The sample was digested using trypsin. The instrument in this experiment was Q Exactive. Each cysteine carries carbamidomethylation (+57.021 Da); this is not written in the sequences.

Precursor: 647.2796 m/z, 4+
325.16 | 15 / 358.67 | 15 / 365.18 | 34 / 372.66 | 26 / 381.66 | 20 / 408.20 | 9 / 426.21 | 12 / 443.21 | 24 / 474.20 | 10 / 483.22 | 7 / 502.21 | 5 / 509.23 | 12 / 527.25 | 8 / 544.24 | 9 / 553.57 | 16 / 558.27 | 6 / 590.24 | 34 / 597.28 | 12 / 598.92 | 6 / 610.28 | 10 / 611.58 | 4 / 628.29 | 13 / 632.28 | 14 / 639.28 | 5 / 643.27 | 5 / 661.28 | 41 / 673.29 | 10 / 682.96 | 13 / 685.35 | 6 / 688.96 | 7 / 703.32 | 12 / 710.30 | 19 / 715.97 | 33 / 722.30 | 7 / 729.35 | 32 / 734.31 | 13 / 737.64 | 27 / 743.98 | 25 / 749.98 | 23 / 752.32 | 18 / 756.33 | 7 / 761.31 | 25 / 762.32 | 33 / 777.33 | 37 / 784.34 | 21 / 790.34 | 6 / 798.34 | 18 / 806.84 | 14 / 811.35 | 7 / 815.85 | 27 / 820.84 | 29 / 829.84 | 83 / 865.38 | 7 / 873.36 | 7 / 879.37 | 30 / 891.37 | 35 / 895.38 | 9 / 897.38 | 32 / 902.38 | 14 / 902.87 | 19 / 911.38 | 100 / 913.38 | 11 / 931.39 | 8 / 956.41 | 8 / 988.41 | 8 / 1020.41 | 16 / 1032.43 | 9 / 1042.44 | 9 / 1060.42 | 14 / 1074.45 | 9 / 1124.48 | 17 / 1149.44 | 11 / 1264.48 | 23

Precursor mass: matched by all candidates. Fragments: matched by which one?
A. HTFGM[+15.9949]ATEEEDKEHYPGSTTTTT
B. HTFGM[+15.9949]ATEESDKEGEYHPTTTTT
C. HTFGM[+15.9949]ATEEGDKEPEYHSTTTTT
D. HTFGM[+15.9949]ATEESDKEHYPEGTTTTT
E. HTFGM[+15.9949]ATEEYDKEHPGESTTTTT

Candidate A.

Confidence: 99%
Fragment matches: 734.31 = y20+++; 443.21 = b4+; 590.24 = b5+ +M[+15.9949]; 661.28 = b6+ +A; 762.32 = b7+ +T; 381.66 = b7++; 891.37 = b8+ +E; 1020.41 = b9+ +E; 1149.44 = b10+ +E; 1264.48 = b11+ +D; 761.31 = b13++ +KE; 829.84 = b14++ +H; 553.57 = b14+++; 911.38 = b15++ +Y; 988.41 = b17++ +PG; 597.28 = b6-CH4SO+; 643.27 = b6-H2O+; 372.66 = b7-H2O++; 873.36 = b8-H2O+; 956.41 = b9-CH4SO+; 752.32 = b13-H2O++; 820.84 = b14-H2O++; 902.38 = b15-H2O++; 902.87 = b15-NH3++; 1124.48 = b20-NH3++; 558.27 = internal KEHY